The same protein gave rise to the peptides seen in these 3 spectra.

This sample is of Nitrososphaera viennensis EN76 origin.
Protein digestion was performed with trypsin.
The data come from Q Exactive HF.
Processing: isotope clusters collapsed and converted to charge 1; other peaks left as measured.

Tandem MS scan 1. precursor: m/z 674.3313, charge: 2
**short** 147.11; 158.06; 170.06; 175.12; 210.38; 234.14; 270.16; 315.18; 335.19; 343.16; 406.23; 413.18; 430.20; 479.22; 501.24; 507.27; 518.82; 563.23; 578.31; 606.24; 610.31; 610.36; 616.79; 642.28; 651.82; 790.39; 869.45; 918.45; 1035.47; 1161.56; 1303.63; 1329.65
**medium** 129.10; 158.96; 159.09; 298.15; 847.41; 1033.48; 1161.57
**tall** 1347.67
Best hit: WKDAGPDATATSK - 99%
Labelled peaks:
129.10	y1-H2O
147.11	y1
159.09	W immonium
234.14	y2
298.15	b2-NH3
315.18	b2
335.19	y3
406.23	y4
413.18	b3-NH3
430.20	b3
501.24	b4
507.27	y5
578.31	y6
790.39	y8
847.41	y9
918.45	y10
1033.48	y11
1161.57	y12

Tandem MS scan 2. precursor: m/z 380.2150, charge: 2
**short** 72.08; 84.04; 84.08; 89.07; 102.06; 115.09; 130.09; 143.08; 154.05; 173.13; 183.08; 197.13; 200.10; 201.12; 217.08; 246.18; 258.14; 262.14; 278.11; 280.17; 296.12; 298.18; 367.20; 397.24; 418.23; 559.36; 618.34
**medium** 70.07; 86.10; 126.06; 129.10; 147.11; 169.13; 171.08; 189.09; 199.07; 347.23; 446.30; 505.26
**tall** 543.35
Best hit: ESPVTVK - 99%
Labelled peaks:
70.07	P immonium
72.08	V immonium
84.04	E-H2O immonium
84.08	K-NH3 immonium
102.06	a1
129.10	y1-H2O
130.09	y1-NH3
147.11	y1
169.13	internal-PV-CO
173.13	internal-VT-CO
189.09	a2
197.13	internal-PV
199.07	b2-H2O
201.12	internal-VT
217.08	b2
246.18	y2
280.17	internal-PVT-H2O
296.12	b3-H2O
298.18	internal-PVT
347.23	y3
397.24	internal-PVTV
446.30	y4
543.35	y5

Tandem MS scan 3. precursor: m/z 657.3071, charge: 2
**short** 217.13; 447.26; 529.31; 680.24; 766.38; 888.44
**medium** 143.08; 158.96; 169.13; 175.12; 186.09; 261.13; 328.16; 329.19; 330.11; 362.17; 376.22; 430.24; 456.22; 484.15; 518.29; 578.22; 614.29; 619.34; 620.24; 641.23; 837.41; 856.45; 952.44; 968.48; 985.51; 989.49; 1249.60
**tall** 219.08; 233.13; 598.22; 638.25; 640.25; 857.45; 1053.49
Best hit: M(+15.99)ITDAM(+15.99)TAAGATK - 99%
Labelled peaks:
233.13	a2
261.13	b2
362.17	b3
376.22	y4
447.26	y5
518.29	y6
619.34	y7
766.38	y8
837.41	y9
888.44	y10-CH4SO
952.44	y10
989.49	y11-CH4SO
1053.49	y11

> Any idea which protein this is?
Peptide/opine/nickel ABC uptake transporter, substrate-binding protein (NVIE_016160, A0A060HK31).

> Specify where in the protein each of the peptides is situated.
MITDAMTAAGATK (188-200), ESPVTVK (212-218), WKDAGPDATATSK (477-489).

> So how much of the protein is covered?
Coverage = 33/1045 residues = 3%.